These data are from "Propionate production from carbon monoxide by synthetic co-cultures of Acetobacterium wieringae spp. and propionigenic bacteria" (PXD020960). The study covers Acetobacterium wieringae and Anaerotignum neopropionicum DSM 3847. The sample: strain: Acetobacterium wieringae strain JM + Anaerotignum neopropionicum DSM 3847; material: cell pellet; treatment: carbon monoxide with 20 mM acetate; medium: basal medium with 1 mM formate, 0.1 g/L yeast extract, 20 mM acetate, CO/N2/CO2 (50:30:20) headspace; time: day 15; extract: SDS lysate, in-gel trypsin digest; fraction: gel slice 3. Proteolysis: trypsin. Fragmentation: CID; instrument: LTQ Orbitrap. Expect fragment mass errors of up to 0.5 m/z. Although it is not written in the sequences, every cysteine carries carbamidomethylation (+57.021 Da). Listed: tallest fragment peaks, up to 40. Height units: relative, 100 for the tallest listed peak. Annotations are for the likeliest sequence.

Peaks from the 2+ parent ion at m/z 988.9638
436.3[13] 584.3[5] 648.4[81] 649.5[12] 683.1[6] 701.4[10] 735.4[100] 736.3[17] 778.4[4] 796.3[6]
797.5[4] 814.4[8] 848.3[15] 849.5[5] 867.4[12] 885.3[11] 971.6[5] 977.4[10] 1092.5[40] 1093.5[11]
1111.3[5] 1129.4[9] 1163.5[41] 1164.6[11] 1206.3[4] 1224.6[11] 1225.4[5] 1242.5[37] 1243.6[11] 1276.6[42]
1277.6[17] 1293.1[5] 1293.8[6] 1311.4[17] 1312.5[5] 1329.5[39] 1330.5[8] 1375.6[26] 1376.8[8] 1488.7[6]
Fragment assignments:
y3+ +TCR: 436.3
y5+ +PD: 648.4
y6+ +S: 735.4
y7+ +I: 848.3
y8+ +E: 977.4
y9+ +D: 1092.5
y10+ +A: 1163.5
y11+ +L: 1276.6
y12+ +V: 1375.6
y13+ +I: 1488.7
b7+: 701.4
b8+ +L: 814.4
b9+ +A: 885.3
b11+ +DE: 1129.4
b12+ +I: 1242.5
b13+ +S: 1329.5
b6-H2O+: 584.3
b8-H2O+: 796.3
b9-H2O+: 867.4
b12-H2O+: 1224.6
b13-H2O+: 1311.4
y5+ isotope: 649.5
y6+ isotope: 736.3
y7+ isotope: 849.5
y9+ isotope: 1093.5
y10+ isotope: 1164.6
b12+ isotope: 1243.6
y11+ isotope: 1277.6
b13+ isotope: 1330.5
y12+ isotope: 1376.8
Potential peptides:
#1 TSDGQIVLADEISPDTCR	confident
Mods: only the fixed ones
Molecular formula: C80H133N23O33S
Calculated monoisotopic mass: 1975.9157 Da
Error: -1.3 ppm
Intensity explained: 93%
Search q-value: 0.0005
Organism: Acetobacterium wieringae
Neutral mass: 1975.913 Da